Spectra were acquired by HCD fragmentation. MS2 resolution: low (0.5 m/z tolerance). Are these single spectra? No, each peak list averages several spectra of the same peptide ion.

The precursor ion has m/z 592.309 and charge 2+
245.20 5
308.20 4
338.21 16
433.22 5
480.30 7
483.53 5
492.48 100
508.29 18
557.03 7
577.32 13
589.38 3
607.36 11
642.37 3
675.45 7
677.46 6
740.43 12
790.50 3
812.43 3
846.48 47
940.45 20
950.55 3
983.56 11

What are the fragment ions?
338.21	b3
480.30	a5
492.48	y9++
508.29	b5
557.03	y10++
577.32	y5
589.38	b6-H2O
607.36	b6
846.48	y8
940.45	b9
983.56	y9

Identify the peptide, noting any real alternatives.
1) AEHGIVFGEPK 0.99

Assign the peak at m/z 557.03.
The ion observed at m/z 557.03 is y10++. It represents the last 10 residues (EHGIVFGEPK), charge 2+.

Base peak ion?
That's y9++ at m/z 492.48, in other words the last 9 residues (HGIVFGEPK), charge 2+.